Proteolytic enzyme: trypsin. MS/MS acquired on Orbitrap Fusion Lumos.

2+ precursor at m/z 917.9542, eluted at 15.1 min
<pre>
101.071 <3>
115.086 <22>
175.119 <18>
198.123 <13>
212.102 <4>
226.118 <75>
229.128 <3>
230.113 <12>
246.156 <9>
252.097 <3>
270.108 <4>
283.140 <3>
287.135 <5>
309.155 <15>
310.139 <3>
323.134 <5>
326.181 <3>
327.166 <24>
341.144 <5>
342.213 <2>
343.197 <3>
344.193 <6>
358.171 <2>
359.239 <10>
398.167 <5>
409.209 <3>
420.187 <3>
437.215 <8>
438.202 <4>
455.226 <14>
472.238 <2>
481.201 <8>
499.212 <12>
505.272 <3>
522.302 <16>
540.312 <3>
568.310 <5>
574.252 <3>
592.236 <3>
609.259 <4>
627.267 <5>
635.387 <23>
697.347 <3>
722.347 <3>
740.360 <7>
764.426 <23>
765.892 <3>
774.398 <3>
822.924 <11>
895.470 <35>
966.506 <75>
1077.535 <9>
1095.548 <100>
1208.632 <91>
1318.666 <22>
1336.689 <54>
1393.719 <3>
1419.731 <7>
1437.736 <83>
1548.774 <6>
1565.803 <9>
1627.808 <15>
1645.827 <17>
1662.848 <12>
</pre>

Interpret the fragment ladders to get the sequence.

The precursor at m/z 917.9542, charge 2+, has a neutral mass of 1833.894 Da.

The y series goes from the C-terminus, and its starting value is water plus a proton (19.018):
y1 175.119: +156.101 = R
y2 246.156: +71.037 = A
y3 359.239: +113.083 = L/I
y4 522.302: +163.063 = Y
y5 635.387: +113.085 = L/I
y6 764.426: +129.039 = E
y7 895.470: +131.044 = M
y8 966.506: +71.036 = A
y9 1095.548: +129.042 = E
y10 1208.632: +113.084 = L/I
y11 1336.689: +128.057 = Q
y12 1437.736: +101.047 = T
y13 1565.803: +128.067 = Q
y14 1662.848: +97.045 = P
Intact peptide (MH+) less the final y ion: 172.05 = a mass that would fit D + G

In the b series, reading runs from the N-terminus and begins at a proton (1.007):
b? 270.108: +269.101 = an unresolved gap
b? 398.167: +128.059 = Q
b? 499.212: +101.045 = T
b? 627.267: +128.055 = Q
b? 740.360: +113.093 = L/I

The steps fix [gap 172.05]PQTQLEAMELYLAR, where a mass stands for residues that they leave open. L stands for leucine or isoleucine, which have the same mass.

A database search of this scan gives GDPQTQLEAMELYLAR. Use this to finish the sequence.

The gap of 172.05 is GD, calculated 172.048.
The peptide's calculated mass is 1833.893 Da.

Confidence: 99%
Fragment annotation:
- 101.071: imm. Q
- 175.119: y1+
- 198.123: internal-PQ-CO
- 212.102: internal-QT-H2O
- 226.118: internal-PQ
- 229.128: y2-NH3+
- 230.113: internal-QT
- 246.156: y2+
- 252.097: b3-H2O+
- 270.108: b3+
- 309.155: internal-PQT-H2O
- 327.166: internal-PQT
- 341.144: internal-DPQ
- 342.213: y3-NH3+
- 343.197: internal-TQL
- 358.171: internal-QTQ
- 359.239: y3+
- 398.167: b4+
- 455.226: internal-PQTQ
- 472.238: internal-TQLE
- 481.201: b5-H2O+
- 499.212: b5+
- 505.272: y4-NH3+
- 522.302: y4+
- 568.310: internal-PQTQL
- 609.259: b6-H2O+
- 627.267: b6+
- 635.387: y5+
- 697.347: internal-PQTQLE
- 722.347: b7-H2O+
- 740.360: b7+
- 764.426: y6+
- 774.398: y13-H2O++
- 822.924: y14-H2O++
- 895.470: y7+
- 966.506: y8+
- 1077.535: y9-H2O+
- 1095.548: y9+
- 1208.632: y10+
- 1336.689: y11+
- 1419.731: y12-H2O+
- 1437.736: y12+
- 1548.774: y13-NH3+
- 1565.803: y13+
- 1645.827: y14-NH3+
- 1662.848: y14+